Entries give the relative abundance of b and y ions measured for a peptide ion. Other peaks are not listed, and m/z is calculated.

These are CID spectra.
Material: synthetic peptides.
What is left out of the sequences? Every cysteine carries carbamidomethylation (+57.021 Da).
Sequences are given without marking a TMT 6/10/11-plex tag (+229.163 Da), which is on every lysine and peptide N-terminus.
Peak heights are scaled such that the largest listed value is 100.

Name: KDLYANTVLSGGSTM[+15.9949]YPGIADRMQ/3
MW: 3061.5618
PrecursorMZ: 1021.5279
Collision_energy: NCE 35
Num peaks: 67
310.645 2 y5²⁺
351.731 15 b2²⁺
408.273 4 b3²⁺
434.218 6 y3
444.224 1 y8²⁺
489.805 6 b4²⁺
525.323 10 b5²⁺
525.755 2 y9²⁺
549.245 8 y4
582.345 24 b6²⁺
587.428 7 b1
599.273 2 y10²⁺
620.282 25 y5
632.869 55 b7²⁺
649.797 2 y11²⁺
682.403 54 b8²⁺
693.313 2 y12²⁺
702.455 14 b2
721.824 4 y13²⁺
733.366 6 y6
738.945 59 b9²⁺
750.334 7 y14²⁺
782.461 43 b10²⁺
790.388 8 y7
793.851 8 y15²⁺
810.972 17 b11²⁺
815.539 7 b3
839.482 61 b12²⁺
850.393 10 y16²⁺
882.998 36 b13²⁺
887.440 100 y8
899.927 7 y17²⁺
933.522 37 b14²⁺
950.451 8 y18²⁺
978.602 22 b4
1007.040 13 b15²⁺
1007.472 7 y19²⁺
1042.991 6 y20²⁺
1049.640 12 b5
1050.504 30 y9
1088.572 81 b16²⁺
1124.522 1 y21²⁺
1137.098 6 b17²⁺
1163.682 11 b6
1165.609 10 b18²⁺
1181.064 4 y22²⁺
1197.539 20 y10
1222.151 37 b19²⁺
1238.578 2 y23²⁺
1257.669 15 b20²⁺
1264.730 10 b7
1298.587 18 y11
1315.183 9 b21²⁺
1363.799 18 b8
1385.619 17 y12
1393.233 3 b22²⁺
1442.640 15 y13
1458.754 19 b23²⁺
1476.883 18 b9
1499.662 31 y14
1563.915 7 b10
1586.694 29 y15
1620.936 3 b11
1677.958 2 b12
1699.778 17 y16
1764.990 3 b13
1798.846 3 y17

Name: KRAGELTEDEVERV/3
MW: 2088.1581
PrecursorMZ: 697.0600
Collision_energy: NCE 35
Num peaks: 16
274.187 5 y2
403.230 5 y3
500.819 14 b5²⁺
502.298 11 y4
557.361 5 b6²⁺
607.885 5 b7²⁺
631.341 22 y5
638.307 8 y11²⁺
672.406 16 b8²⁺
673.825 3 y12²⁺
729.919 100 b9²⁺
746.368 5 y6
794.441 32 b10²⁺
843.975 8 b11²⁺
908.496 32 b12²⁺
1089.542 5 y9

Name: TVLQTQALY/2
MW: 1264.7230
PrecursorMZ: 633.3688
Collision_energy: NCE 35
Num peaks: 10
295.165 5 y2
366.202 2 y3
430.286 2 b2
543.370 100 b3
595.309 2 y5
671.429 5 b4
772.477 2 b5
900.535 7 b6
971.572 22 b7
1084.656 5 b8

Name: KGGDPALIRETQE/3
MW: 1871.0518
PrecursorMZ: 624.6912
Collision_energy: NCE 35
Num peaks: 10
351.239 2 b3²⁺
408.753 100 b4²⁺
492.798 3 b6²⁺
549.340 4 b7²⁺
587.428 1 b1
605.882 2 b8²⁺
662.310 3 y5
775.394 1 y6
816.498 2 b4
1056.568 33 y9

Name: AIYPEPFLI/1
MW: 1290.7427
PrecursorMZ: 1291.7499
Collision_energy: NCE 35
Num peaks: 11
414.291 23 b2
489.307 13 y4
577.355 86 b3
674.407 4 b4
715.403 28 y6
803.450 100 b5
878.466 30 y7
900.503 3 b6
991.550 5 y8
1047.571 48 b7
1160.655 92 b8